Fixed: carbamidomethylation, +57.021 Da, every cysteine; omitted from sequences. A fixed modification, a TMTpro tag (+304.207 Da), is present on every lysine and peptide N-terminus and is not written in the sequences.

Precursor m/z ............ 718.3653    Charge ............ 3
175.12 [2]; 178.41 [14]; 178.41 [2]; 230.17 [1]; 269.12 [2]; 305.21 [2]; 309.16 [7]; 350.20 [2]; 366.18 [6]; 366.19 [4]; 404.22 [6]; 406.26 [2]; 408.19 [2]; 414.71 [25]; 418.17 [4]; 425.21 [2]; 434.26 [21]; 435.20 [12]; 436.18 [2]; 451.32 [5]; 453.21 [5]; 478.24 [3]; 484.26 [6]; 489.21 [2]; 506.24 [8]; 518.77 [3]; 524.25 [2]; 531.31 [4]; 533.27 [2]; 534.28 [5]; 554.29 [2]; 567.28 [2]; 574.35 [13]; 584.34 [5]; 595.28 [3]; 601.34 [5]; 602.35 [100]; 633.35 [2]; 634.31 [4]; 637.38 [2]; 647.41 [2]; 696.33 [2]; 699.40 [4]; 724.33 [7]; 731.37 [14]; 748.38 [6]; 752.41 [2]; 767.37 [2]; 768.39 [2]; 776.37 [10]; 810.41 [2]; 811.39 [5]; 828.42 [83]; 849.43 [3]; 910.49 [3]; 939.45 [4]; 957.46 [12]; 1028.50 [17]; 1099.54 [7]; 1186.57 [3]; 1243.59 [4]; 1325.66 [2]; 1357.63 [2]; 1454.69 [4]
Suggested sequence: EPAPPNGSAAEPPTEAASR
Confidence: very high
Chemical formula: C85[13C]7H146N24[15N]2O33
Calculated mass: 2152.0721 Da
Error: +0.9 ppm
Protein match: Paralemmin-1 (PALM, O75781)
Location: 339-357
Taxon: Homo sapiens
Order taken from the database: A16-S18
Marked peaks:
175.12 [2] <y1+>; 178.41 [14] <?>; 178.41 [2] <?>; 230.17 [1] <?>; 269.12 [2] <int(PNG)>; 305.21 [2] <intact tag>; 309.16 [7] <int(PPN)>; 350.20 [2] <?>; 366.18 [6] <int(PPNG)>; 366.19 [4] <y7++>; 404.22 [6] <y4+>; 406.26 [2] <a1+>; 408.19 [2] <?>; 414.71 [25] <y8++>; 418.17 [4] <?>; 425.21 [2] <?>; 434.26 [21] <b1+>; 435.20 [12] <?>; 436.18 [2] <?>; 451.32 [5] <?>; 453.21 [5] <int(PPNGS)>; 478.24 [3] <?>; 484.26 [6] <?>; 489.21 [2] <?>; 506.24 [8] <y10-NH3++>; 518.77 [3] <?>; 524.25 [2] <int(PPNGSA)>; 531.31 [4] <b2+>; 533.27 [2] <y5+>; 534.28 [5] <?>; 554.29 [2] <?>; 567.28 [2] <?>; 574.35 [13] <a3+>; 584.34 [5] <b3-H2O+>; 595.28 [3] <?>; 601.34 [5] <?>; 602.35 [100] <b3+>; 633.35 [2] <?>; 634.31 [4] <y6+>; 637.38 [2] <?>; 647.41 [2] <?>; 696.33 [2] <?>; 699.40 [4] <b4+>; 724.33 [7] <?>; 731.37 [14] <y7+>; 748.38 [6] <?>; 752.41 [2] <?>; 767.37 [2] <y16-H2O++>; 768.39 [2] <?>; 776.37 [10] <y16++>; 810.41 [2] <y8-H2O+>; 811.39 [5] <y8-NH3+>; 828.42 [83] <y8+>; 849.43 [3] <?>; 910.49 [3] <b6+>; 939.45 [4] <y9-H2O+>; 957.46 [12] <y9+>; 1028.50 [17] <y10+>; 1099.54 [7] <y11+>; 1186.57 [3] <y12+>; 1243.59 [4] <y13+>; 1325.66 [2] <b11+>; 1357.63 [2] <y14+>; 1454.69 [4] <y15+>

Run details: The origin of the sample is Homo sapiens. Proteins were digested with trypsin. These are HCD spectra acquired on Orbitrap Fusion Lumos.